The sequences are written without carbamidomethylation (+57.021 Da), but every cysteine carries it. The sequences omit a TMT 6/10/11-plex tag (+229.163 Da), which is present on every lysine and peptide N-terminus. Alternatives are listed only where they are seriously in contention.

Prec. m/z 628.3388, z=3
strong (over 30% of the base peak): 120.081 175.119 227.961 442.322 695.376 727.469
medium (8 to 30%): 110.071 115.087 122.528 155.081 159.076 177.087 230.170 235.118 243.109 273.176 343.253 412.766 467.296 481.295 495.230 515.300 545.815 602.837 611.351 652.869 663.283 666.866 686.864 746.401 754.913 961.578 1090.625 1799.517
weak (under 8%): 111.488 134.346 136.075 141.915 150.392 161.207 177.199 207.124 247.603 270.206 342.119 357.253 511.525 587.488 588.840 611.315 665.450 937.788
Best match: LVWVPHENQGFVAAS, 0.99
Modifications: only the fixed ones | Chemical formula: C85[13C]4H132N21[15N]O23 | Mass error: +0.3 ppm | Matched intensity: 60% | Bonds covered: 9 of 14 | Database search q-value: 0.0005
Assigned peaks: immonium H at 110.07 | immonium F at 120.08 | y2-H2O at 159.08 | y2 at 177.09 | int(PH-CO) at 207.12 | intact tag at 230.17 | int(PH) at 235.12 | int(NQ) at 243.11 | b1 at 343.25 | b2 at 442.32 | b6++ at 481.30 | b7++ at 545.82 | b8++ at 602.84 | int(PHENQG) at 663.28 | b9++ at 666.87 | b10-NH3++ at 686.86 | b10++ at 695.38 | b4 at 727.47 | b6 at 961.58 | b7 at 1090.63

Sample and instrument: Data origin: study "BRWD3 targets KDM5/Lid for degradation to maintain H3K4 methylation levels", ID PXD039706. The sample comes from Drosophila melanogaster. Protease for the digest: trypsin. The spectra come from Orbitrap Fusion, and fragmentation was by HCD.